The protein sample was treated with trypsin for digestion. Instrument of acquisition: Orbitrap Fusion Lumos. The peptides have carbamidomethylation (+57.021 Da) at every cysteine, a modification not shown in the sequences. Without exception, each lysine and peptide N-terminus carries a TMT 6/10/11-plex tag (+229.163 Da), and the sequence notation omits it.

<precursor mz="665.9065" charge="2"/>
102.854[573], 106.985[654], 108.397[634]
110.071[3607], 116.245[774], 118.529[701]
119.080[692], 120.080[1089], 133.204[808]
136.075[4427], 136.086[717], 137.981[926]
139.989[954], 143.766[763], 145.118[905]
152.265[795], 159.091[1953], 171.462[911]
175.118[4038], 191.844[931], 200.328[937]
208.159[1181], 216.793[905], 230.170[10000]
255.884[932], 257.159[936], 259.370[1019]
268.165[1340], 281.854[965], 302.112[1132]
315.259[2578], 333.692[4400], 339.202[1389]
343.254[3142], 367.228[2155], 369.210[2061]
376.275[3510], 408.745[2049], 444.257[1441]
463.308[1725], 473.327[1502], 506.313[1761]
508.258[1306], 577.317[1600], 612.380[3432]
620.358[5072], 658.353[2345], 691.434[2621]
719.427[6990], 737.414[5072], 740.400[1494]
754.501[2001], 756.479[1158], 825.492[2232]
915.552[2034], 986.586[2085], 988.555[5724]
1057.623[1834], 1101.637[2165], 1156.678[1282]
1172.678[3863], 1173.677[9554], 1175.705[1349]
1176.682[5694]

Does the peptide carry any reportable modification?
No modifications to list.

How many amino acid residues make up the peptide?
The peptide is 10 residues long.

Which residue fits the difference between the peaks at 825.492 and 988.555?
Spacing 163.063 -> tyrosine (Y), residue mass 163.063.

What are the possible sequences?
IYNVPVAAVR
Estimated confidence: confident

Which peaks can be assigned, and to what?
immonium Y: 136.075
y1: 175.118
tag ion: 230.170
y2-NH3: 257.159
int PVA: 268.165
a1: 315.259
int PVAA: 339.202
b1: 343.254
b2: 506.313
y6: 612.380
b3: 620.358
a4: 691.434
b4: 719.427
y8: 825.492
b6: 915.552
b7: 986.586
y9: 988.555
b8: 1057.623

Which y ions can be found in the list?
y1, y6, y8 and y9.

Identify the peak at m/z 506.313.
That's b2 at m/z 506.313, in other words the first 2 residues (IY), charge 1+.